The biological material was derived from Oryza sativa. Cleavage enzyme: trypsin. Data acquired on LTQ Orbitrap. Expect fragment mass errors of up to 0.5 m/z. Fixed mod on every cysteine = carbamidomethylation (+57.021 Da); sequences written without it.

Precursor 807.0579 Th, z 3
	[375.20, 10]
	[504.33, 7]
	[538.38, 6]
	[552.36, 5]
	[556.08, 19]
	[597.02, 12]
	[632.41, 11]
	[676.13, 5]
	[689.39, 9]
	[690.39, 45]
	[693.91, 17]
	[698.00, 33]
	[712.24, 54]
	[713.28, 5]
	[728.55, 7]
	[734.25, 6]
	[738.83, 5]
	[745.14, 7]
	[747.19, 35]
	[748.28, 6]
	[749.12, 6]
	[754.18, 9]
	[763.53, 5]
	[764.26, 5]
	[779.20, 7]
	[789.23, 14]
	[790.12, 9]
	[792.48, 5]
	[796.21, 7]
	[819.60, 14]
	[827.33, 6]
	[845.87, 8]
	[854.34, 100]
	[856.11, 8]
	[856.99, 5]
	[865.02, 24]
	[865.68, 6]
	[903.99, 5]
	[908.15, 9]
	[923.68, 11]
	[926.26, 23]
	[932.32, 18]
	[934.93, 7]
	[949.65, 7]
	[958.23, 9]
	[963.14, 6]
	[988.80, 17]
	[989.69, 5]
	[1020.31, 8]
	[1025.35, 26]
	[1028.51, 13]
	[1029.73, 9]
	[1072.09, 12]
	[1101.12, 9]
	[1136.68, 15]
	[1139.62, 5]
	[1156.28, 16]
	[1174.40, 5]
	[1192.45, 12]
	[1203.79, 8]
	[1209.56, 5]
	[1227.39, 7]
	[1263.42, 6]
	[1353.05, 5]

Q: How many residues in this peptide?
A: 22 residues in total.

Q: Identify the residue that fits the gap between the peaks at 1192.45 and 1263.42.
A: gap=70.97; residue=alanine (A); residue mass=71.04

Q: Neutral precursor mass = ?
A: Neutral mass: 2418.152 Da; formula: (m/z − 1.00728) × 3.

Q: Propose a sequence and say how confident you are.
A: LSELLGVDVVMANDCIGEEVEK
Chance of being right: 0.99

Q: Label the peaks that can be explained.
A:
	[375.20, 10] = y3
	[504.33, 7] = none
	[538.38, 6] = none
	[552.36, 5] = none
	[556.08, 19] = b5
	[597.02, 12] = none
	[632.41, 11] = y11++
	[676.13, 5] = none
	[689.39, 9] = none
	[690.39, 45] = y6
	[693.91, 17] = none
	[698.00, 33] = y12++
	[712.24, 54] = b7
	[713.28, 5] = b7 13C
	[728.55, 7] = none
	[734.25, 6] = none
	[738.83, 5] = none
	[745.14, 7] = none
	[747.19, 35] = y13++
	[748.28, 6] = none
	[749.12, 6] = none
	[754.18, 9] = none
	[763.53, 5] = none
	[764.26, 5] = none
	[779.20, 7] = none
	[789.23, 14] = none
	[790.12, 9] = none
	[792.48, 5] = none
	[796.21, 7] = none
	[819.60, 14] = none
	[827.33, 6] = b8
	[845.87, 8] = none
	[854.34, 100] = y15++
	[856.11, 8] = none
	[856.99, 5] = none
	[865.02, 24] = none
	[865.68, 6] = none
	[903.99, 5] = y16++
	[908.15, 9] = none
	[923.68, 11] = none
	[926.26, 23] = b9
	[932.32, 18] = y17++
	[934.93, 7] = none
	[949.65, 7] = none
	[958.23, 9] = b18++
	[963.14, 6] = y8
	[988.80, 17] = y18++
	[989.69, 5] = none
	[1020.31, 8] = none
	[1025.35, 26] = b10
	[1028.51, 13] = none
	[1029.73, 9] = none
	[1072.09, 12] = none
	[1101.12, 9] = none
	[1136.68, 15] = b21++
	[1139.62, 5] = none
	[1156.28, 16] = b11
	[1174.40, 5] = y10-H2O
	[1192.45, 12] = y10
	[1203.79, 8] = none
	[1209.56, 5] = b12-H2O
	[1227.39, 7] = b12
	[1263.42, 6] = y11
	[1353.05, 5] = none

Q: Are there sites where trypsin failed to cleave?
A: It has none.

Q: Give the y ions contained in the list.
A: y3, y6, y8, y10, y11, y12, y13, y15, y16, y17 and y18.